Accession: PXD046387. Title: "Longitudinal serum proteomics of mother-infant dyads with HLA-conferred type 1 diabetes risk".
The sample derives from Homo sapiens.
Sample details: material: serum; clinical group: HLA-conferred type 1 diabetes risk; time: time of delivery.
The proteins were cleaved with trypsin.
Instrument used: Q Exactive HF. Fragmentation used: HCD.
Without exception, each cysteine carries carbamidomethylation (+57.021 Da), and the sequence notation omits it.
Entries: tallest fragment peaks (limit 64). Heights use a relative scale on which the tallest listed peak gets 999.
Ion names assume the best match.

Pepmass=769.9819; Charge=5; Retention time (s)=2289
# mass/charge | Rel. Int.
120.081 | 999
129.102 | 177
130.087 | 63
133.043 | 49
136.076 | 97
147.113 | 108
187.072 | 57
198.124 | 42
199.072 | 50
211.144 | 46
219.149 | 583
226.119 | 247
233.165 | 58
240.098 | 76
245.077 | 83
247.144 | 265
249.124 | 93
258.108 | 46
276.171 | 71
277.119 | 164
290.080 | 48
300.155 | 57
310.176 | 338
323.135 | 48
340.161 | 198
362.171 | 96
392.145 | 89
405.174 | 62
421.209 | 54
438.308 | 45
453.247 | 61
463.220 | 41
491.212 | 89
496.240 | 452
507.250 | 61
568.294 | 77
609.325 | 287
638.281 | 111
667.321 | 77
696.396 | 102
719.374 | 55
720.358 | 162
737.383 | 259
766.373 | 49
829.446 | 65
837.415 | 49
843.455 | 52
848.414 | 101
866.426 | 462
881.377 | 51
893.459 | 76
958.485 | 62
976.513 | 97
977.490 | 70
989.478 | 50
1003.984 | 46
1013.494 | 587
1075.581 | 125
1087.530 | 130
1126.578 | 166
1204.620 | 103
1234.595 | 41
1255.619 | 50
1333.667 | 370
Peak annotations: 147.113 is y1 +K | 310.176 is y2 +Y | 496.240 is y4 +GE | 609.325 is y5 +L | 737.383 is y6 +Q | 866.426 is y7 +E | 1013.494 is y8 +F | 507.250 is y8++ | 1126.578 is y9 +L | 1255.619 is y10 +E | 1087.530 is y16++ | 247.144 is b2 +VF | 362.171 is b3 +D | 491.212 is b4 +E | 638.281 is b5 +F | 766.373 is b6 +K | 976.513 is b8 +PL | 1075.581 is b9 +V | 1204.620 is b10 +E | 1333.667 is b11 +E | 893.459 is b15++ | 129.102 is y1-H2O | 130.087 is y1-NH3 | 421.209 is y3-H2O | 719.374 is y6-H2O | 720.358 is y6-NH3 | 848.414 is y7-H2O | 219.149 is a2 | 463.220 is a4 | 187.072 is int(GE) | 198.124 is int(PQ-CO) | 211.144 is int(PL) | 226.119 is int(PQ) | 240.098 is int(EQ-H2O) | 245.077 is int(DE) | 249.124 is int(EF-CO) | 258.108 is int(EQ) | 276.171 is int(FK) | 277.119 is int(EF) | 290.080 is int(CE) | 300.155 is int(LGE) | 340.161 is int(PQN) | 392.145 is int(FDE) | 405.174 is int(FEQ) | 438.308 is int(KPLV) | 453.247 is int(PQNL) | 568.294 is int(PLVEE) | 120.081 is immonium F | 133.043 is immonium C(cam) | 136.076 is immonium Y
Shortlist:
1) VFDEFKPLVEEPQNLIK(hex)QNCELFEQLGEYK (85%)
Mods: a hexose on K17 | Chemical formula: C174H265N39O57S | Calculated mass: 3844.8757 Da | Precursor mass error: -0.7 ppm | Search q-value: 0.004 | Protein: Albumin (ALB, P02768) | Protein's organism: Homo sapiens | Precursor neutral mass: 3844.873 Da | Order taken from the database: V1-F2, P7-L8, P12-N14, I16-C20, G27-E28